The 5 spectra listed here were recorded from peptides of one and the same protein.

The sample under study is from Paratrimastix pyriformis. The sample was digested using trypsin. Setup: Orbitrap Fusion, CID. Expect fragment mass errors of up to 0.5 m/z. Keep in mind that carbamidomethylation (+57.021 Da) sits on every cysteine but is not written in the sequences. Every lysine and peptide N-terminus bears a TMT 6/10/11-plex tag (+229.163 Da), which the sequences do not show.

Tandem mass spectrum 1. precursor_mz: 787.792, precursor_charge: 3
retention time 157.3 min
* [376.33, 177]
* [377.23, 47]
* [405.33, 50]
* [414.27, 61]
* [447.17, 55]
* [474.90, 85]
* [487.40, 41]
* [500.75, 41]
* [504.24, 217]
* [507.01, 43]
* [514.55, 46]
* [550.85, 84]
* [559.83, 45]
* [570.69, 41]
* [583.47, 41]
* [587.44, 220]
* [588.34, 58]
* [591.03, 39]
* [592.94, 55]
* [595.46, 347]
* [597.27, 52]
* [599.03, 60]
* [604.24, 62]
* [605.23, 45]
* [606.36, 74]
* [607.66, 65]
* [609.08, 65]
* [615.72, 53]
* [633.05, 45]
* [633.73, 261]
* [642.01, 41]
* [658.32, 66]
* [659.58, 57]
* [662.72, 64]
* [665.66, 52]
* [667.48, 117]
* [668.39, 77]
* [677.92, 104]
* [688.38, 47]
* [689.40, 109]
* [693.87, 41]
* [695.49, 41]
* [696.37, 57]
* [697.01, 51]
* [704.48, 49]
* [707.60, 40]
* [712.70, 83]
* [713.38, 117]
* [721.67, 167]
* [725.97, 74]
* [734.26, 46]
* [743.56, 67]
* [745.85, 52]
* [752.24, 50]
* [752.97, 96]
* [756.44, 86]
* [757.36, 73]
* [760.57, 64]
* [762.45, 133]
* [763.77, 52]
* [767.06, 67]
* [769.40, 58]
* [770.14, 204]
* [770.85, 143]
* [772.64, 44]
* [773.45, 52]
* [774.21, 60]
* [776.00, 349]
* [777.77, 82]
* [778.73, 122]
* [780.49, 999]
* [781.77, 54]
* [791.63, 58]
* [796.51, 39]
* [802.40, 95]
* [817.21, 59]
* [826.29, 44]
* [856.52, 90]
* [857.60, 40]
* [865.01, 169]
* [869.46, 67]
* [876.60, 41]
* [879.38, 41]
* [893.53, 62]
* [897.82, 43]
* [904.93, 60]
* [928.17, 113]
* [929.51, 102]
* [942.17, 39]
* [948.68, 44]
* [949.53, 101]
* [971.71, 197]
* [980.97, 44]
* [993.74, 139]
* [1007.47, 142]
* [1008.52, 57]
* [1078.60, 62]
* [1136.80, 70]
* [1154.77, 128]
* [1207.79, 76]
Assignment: ALPGVIPASTAFNLFEQK, 0.99
Peak annotations: {"y1": 376.33, "y2": 504.24, "y4": 780.49, "y5": 893.53, "y6": 1007.47, "y7": 1154.77, "b2": 414.27, "b5": 667.48, "b8": 948.68, "b12^2": 677.92, "b15^2": 865.01, "b16^2": 929.51, "b17^2": 993.74, "b11-H2O^2": 595.46, "y4-H2O or b6-H2O": 762.45, "y1 isotope": 377.23, "y6 isotope": 1008.52}

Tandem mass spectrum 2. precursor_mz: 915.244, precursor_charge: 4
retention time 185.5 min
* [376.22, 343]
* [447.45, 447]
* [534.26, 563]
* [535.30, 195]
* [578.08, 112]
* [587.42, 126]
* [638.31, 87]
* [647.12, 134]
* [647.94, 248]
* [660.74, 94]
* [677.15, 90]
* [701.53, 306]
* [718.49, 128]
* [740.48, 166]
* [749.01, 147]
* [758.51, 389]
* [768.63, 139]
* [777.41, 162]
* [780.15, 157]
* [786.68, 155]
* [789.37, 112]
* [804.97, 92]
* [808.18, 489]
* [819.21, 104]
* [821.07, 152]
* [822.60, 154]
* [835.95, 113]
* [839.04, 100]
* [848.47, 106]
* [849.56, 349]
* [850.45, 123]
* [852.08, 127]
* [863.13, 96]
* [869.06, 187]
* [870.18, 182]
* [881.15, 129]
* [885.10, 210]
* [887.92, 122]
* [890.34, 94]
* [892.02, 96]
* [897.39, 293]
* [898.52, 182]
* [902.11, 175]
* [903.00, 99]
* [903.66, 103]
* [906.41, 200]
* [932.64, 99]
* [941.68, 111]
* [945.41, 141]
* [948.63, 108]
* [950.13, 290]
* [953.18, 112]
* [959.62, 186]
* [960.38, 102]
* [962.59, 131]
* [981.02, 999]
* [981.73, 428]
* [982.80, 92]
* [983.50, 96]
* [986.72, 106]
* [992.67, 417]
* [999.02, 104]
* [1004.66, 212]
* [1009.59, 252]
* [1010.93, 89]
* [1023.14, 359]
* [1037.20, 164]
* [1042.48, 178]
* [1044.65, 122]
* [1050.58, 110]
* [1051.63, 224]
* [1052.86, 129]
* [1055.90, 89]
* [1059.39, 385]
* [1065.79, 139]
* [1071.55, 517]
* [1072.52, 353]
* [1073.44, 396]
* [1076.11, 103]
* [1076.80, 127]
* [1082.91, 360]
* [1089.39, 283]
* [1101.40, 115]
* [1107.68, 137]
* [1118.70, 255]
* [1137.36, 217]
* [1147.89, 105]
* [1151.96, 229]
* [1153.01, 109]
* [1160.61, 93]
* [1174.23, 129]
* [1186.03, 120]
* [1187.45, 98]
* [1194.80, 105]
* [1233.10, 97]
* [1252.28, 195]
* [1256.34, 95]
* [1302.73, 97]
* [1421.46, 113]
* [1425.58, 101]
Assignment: LM[+15.9949]DALGLLTNDLVFQAGSGGTSLTSMTALSAK, 0.99
Peak annotations: {"y1": 376.22, "y3": 534.26, "y5": 718.49, "y13^2": 749.01, "y15^2": 821.07, "y16^2": 849.56, "y17^2": 885.10, "y22^2": 1186.03, "b5": 789.37, "b12^2": 758.51, "b16^2": 981.02, "b17^2": 1009.59, "b21^2": 1160.61, "y3 isotope": 535.30}

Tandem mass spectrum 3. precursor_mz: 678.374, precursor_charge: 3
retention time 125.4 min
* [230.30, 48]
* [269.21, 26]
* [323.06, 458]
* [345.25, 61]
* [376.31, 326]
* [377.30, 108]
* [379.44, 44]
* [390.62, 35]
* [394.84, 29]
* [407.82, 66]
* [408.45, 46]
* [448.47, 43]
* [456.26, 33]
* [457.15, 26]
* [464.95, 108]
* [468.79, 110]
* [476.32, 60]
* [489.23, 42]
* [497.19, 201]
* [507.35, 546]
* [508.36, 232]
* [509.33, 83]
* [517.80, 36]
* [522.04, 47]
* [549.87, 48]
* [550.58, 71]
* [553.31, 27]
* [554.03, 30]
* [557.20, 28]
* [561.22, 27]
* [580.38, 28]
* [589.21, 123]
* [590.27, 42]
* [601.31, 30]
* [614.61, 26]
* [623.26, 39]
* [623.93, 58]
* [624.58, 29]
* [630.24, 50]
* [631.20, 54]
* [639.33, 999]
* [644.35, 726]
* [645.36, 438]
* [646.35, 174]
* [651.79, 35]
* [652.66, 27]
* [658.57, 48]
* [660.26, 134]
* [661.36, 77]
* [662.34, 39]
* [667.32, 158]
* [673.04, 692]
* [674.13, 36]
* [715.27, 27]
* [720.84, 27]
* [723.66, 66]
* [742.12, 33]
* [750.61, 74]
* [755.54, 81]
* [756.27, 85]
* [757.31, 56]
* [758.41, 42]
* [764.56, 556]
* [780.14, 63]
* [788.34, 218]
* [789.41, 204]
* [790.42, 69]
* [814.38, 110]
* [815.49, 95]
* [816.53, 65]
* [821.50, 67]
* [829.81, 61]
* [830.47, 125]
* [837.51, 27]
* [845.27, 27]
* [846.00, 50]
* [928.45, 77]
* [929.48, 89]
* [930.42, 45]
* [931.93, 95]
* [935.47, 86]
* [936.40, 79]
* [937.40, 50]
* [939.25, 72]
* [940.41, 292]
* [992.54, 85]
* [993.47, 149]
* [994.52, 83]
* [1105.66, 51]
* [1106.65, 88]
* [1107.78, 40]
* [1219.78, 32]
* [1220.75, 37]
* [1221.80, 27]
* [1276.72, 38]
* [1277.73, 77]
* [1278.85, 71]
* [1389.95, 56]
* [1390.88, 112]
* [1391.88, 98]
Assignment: DMLAQFGLNGIHMK, 0.99
Peak annotations: {"y1": 376.31, "y2": 507.35, "y3": 644.35, "y3^2": 323.06, "y5": 814.38, "y6": 928.45, "y6^2": 464.95, "y8^2": 549.87, "y9^2": 623.26, "b1": 345.25, "b3": 589.21, "b4": 660.26, "b5": 788.34, "b6": 935.47, "b7": 992.54, "b7^2": 497.19, "b8": 1105.66, "b8^2": 553.31, "b10": 1276.72, "b10^2": 639.33, "y2-H2O": 489.23, "a3": 561.22, "y1 isotope": 377.30, "y2 isotope": 508.36, "b3 isotope": 590.27}

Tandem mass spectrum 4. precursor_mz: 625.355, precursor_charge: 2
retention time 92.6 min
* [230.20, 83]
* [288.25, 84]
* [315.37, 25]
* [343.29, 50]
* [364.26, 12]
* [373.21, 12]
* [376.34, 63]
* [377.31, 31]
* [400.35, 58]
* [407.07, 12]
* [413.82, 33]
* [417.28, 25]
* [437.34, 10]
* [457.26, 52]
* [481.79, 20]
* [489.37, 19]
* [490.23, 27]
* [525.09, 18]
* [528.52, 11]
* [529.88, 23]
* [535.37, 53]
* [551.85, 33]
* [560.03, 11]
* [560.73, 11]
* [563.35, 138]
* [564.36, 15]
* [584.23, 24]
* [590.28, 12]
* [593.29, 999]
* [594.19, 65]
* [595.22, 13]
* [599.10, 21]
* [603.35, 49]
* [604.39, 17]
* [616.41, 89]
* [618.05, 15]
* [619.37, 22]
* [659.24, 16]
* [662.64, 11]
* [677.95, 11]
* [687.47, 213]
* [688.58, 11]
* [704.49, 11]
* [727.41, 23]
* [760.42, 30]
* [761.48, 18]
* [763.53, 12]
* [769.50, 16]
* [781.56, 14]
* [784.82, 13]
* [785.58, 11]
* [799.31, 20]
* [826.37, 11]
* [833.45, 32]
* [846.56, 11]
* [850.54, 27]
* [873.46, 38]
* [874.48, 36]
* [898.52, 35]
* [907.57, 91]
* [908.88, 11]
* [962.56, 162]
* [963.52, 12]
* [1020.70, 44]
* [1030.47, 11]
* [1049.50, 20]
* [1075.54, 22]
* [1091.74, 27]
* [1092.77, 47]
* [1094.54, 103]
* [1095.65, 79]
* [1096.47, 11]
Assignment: LM[+15.9949]TIEELR, 0.99
Peak annotations: {"y2": 288.25, "y3": 417.28, "y6": 760.42, "y7": 907.57, "b1": 343.29, "b2": 490.23, "b5": 833.45, "b6": 962.56, "b7": 1075.54, "y3-NH3": 400.35, "b4-NH3": 687.47, "a1": 315.37, "a3": 563.35, "parent-H2O^2": 616.41, "b4-NH3 isotope": 688.58, "y6 isotope": 761.48, "b6 isotope": 963.52}

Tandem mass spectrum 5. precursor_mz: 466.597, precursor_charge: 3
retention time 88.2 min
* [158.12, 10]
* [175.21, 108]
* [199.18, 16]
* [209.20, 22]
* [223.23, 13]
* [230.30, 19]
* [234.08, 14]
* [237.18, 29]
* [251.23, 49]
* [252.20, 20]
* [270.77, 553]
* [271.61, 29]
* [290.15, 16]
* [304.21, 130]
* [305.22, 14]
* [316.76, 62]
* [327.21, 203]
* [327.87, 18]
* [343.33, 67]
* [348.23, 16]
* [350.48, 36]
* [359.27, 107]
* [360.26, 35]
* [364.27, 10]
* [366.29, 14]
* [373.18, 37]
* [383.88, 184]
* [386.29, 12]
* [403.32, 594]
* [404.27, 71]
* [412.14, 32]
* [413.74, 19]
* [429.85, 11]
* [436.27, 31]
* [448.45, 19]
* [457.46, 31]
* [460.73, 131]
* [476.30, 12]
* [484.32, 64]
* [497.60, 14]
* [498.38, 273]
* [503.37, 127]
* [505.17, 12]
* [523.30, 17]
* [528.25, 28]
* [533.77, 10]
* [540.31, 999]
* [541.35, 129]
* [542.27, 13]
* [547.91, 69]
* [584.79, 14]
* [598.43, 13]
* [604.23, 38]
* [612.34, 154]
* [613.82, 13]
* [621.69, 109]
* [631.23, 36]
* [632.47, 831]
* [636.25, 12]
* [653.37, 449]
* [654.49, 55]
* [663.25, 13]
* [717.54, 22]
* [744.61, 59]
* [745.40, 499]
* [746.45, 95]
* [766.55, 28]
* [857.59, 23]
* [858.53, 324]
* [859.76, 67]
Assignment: ICEILHVER, 0.99
Peak annotations: {"y1": 175.21, "y2": 304.21, "y3": 403.32, "y4": 540.31, "y4^2": 270.77, "y5": 653.37, "y5^2": 327.21, "y6": 766.55, "y6^2": 383.88, "y8^2": 528.25, "b1": 343.33, "b2": 503.37, "b3": 632.47, "b4": 745.40, "b4^2": 373.18, "b5": 858.53, "b6^2": 498.38, "b7^2": 547.91, "b8^2": 612.34, "parent-H2O^3": 460.73, "y3 isotope": 404.27, "y4 isotope": 541.35, "y5 isotope": 654.49, "b4 isotope": 746.45}

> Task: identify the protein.
Citrate lyase alpha chain (PAPYR_9652, A0ABQ8U7X2).

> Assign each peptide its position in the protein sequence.
LMDALGLLTNDLVFQAGSGGTSLTSMTALSAK (282-313), LMTIEELR (491-498), DMLAQFGLNGIHMK (637-650), ALPGVIPASTAFNLFEQK (672-689), ICEILHVER (806-814).

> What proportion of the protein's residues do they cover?
Coverage = 81/1005 residues = 8%.